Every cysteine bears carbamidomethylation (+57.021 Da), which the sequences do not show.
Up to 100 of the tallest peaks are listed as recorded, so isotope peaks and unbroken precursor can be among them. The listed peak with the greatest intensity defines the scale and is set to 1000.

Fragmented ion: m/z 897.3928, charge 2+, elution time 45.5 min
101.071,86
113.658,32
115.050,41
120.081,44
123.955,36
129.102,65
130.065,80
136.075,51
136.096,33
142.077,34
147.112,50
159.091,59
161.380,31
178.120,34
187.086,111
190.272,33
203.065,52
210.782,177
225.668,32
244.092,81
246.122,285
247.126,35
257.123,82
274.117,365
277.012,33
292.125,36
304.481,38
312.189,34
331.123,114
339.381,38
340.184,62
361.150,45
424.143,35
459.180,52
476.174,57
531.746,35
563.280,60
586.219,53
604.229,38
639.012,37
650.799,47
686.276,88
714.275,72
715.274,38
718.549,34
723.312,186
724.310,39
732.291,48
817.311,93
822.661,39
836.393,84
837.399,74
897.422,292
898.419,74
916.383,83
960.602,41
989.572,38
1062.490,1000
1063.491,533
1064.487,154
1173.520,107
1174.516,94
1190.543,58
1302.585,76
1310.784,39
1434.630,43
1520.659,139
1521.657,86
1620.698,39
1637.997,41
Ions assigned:
- y1 +K, 147.112
- y5, 563.280
- y6 +C, 723.312
- y7 +I, 836.393
- y9 +PE, 1062.490
- y9^2, 531.746
- y10 +Q, 1190.543
- y13 +SDQ, 1520.659
- b2 +SW, 274.117
- b3 +S, 361.150
- b4 +D, 476.174
- b5 +Q, 604.229
- b6 +Q, 732.291
- y1-18, 129.102
- y10-17, 1173.520
- y11-18^2, 650.799
- b5-18, 586.219
- b6-18, 714.275
- a2, 246.122
- internal SD, 203.065
- internal DQ, 244.092
- internal QQ, 257.123
- internal SDQ, 331.123
- internal PEI, 340.184
- internal SDQQ, 459.180
- internal PEICGE, 686.276
- Imm-Q, 101.071
- Imm-W, 159.091
- a2 iso1, 247.126
- b6-18 iso1, 715.274
- y6 iso1, 724.310
- y7 iso1, 837.399
- y9 iso1, 1063.491
- y9 iso2, 1064.487
- y10-17 iso1, 1174.516
- y13 iso1, 1521.657
Match: SWSDQQPEICGEMVK (0.99)
PTMs: only the fixed ones
Monoisotopic mass: 1792.7760 Da
Error: -2.8 ppm
Matched intensity: 70%
Cleavages seen: 9 of 14
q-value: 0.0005
Termini: one end was not made by the enzyme
Residues whose order the peaks leave open: S1-W2, P7-E8, G11-V14

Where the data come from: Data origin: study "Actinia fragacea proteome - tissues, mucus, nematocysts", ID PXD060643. Sample organism: Actinia fragacea. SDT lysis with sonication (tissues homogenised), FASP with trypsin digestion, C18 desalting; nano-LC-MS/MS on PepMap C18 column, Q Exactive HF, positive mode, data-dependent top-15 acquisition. Conditions of this sample: extract: SDT buffer protein extract, trypsin digest. Digest: trypsin. Acquisition instrument: Q Exactive HF.